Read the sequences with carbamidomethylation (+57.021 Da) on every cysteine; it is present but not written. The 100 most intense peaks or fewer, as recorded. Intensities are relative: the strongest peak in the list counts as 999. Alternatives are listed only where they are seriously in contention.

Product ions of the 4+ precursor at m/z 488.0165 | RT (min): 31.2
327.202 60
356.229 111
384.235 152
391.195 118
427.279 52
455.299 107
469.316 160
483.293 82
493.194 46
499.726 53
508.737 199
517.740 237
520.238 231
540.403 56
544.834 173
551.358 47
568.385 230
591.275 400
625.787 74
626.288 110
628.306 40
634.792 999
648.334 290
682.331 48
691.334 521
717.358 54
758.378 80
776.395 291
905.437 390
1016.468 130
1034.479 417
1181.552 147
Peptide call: IKNIVISFEEQKEESR - 99%
PTMs: none | Calculated mass: 1948.0266 Da | Mass error: +5.3 ppm | Matched intensity: 89% | Bonds covered: 11 of 15 | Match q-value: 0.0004 | Source protein: Small ribosomal subunit protein uS15c (rps15, P56805) | Residues: 2-17 | Order not shown by the fragments: I1-N3, E14-R16
Identified fragments: 391.20 -> y3 | 520.24 -> y4 | 648.33 -> y5 | 776.40 -> y6 | 905.44 -> y7 | 1034.48 -> y8 | 517.74 -> y8++ | 1181.55 -> y9 | 591.28 -> y9++ | 634.79 -> y10++ | 691.33 -> y11++ | 356.23 -> b3 | 469.32 -> b4 | 568.39 -> b5 | 758.38 -> y6-H2O | 1016.47 -> y8-H2O | 508.74 -> y8-H2O++ | 625.79 -> y10-H2O++ | 626.29 -> y10-NH3++ | 682.33 -> y11-H2O++ | 551.36 -> b5-NH3 | 327.20 -> internal NIV | 455.30 -> internal KNIV | 493.19 -> internal SFEE

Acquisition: In terms of species, the sample is from Arabidopsis thaliana. Conditions of this sample: strain: Col-0; time: 2.5 weeks growth; medium: soil, 16 hour photoperiod. Cleavage enzyme: trypsin. Spectrometer: Q Exactive.